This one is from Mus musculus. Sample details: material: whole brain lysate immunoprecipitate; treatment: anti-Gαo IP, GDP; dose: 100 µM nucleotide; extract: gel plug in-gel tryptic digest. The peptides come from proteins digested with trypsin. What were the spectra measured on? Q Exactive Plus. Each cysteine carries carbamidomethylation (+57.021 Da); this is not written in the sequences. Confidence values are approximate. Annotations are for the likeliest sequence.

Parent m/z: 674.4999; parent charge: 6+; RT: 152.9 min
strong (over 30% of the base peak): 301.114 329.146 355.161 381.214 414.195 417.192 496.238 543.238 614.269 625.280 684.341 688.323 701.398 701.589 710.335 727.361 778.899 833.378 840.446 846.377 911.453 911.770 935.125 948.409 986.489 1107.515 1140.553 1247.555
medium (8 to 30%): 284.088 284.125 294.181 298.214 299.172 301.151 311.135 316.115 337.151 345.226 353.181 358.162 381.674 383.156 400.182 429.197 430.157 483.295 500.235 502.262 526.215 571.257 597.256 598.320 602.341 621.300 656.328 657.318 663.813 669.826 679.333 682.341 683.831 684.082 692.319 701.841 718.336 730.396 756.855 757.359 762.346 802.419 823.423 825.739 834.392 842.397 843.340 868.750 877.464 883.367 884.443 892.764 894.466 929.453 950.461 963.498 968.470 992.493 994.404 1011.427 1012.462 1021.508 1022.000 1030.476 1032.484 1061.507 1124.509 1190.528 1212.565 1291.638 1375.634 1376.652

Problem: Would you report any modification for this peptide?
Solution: None.

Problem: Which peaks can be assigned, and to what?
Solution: 294.181 [y2], 381.214 [y3], 496.238 [y4], 625.280 [y5], 762.346 [y6], 381.674 [y6^2], 833.378 [y7], 417.192 [y7^2], 948.409 [y8], 1061.507 [y9], 1190.528 [y10], 1247.555 [y11], 1375.634 [y12], 688.323 [y12^2], 756.855 [y13^2], 825.739 [y21^3], 868.750 [y22^3], 911.453 [y24^3], 935.125 [y25^3], 298.214 [b3], 483.295 [b5], 598.320 [b6], 727.361 [b7], 840.446 [b8], 1140.553 [b11], 679.333 [y12-H2O^2], 710.335 [b7-NH3], 823.423 [b8-NH3], 894.466 [b9-NH3], 299.172 [int INA], 301.114 [int NAD], 316.115 [int ADE], 329.146 [int NDV], 358.162 [int DEL], 400.182 [int ANDV], 429.197 [int ADEL], 430.157 [int NADE], 757.359 [y13^2 iso1]

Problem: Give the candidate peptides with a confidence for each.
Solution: ALINADELANDVAGAEALLDRHQEHKGEIDAHEDSFK
Estimated probability: 99%

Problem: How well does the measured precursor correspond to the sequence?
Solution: The calculated m/z equals 674.4983; accordingly, the error equals +2.3 ppm.